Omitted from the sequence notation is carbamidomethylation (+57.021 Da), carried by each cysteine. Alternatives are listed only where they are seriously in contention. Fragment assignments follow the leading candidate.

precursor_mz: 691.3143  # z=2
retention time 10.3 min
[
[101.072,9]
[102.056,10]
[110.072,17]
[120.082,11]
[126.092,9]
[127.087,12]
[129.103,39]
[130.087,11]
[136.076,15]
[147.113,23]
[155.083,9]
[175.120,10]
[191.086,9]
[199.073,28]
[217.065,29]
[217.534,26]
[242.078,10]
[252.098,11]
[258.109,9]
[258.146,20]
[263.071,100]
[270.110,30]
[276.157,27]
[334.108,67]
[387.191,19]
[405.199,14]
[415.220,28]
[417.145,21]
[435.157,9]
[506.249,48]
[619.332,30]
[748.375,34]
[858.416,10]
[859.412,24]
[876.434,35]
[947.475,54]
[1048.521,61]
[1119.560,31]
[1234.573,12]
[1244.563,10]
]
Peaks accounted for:
101.072: Q immonium
102.056: E immonium
129.103: y1-H2O+
130.087: y1-NH3+
147.113: y1+
199.073: b2-CH4SO+
258.109: internal QE
258.146: y2-H2O+
263.071: b2+
270.110: b3-CH4SO+
276.157: y2+
334.108: b3+
387.191: y3-H2O+
405.199: y3+
417.145: b4-H2O+
435.157: b4+
506.249: y4+
619.332: y5+
748.375: y6+
859.412: y7-NH3+
876.434: y7+
947.475: y8+
1048.521: y9+
1119.560: y10+
Possible peptides:
1) M[Oxidation]DATAQELTEEK	very high
PTMs: oxidation on M1; Chemical formula: C55H92N14O25S; Error: +4.5 ppm; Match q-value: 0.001; Neutral mass: 1380.614 Da; Residues whose order the peaks leave open: M1-D2

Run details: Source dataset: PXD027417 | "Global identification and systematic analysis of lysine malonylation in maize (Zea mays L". This one is from Zea mays. Qualitative survey of lysine malonylation in maize young leaves. Leaf protein pooled from three plants was digested, fractionated and enriched with an anti-malonyllysine antibody, then analysed by LC-MS/MS to map malonylation sites; there is no comparison between conditions. The protease used was trypsin. Acquisition: HCD on Q Exactive Plus.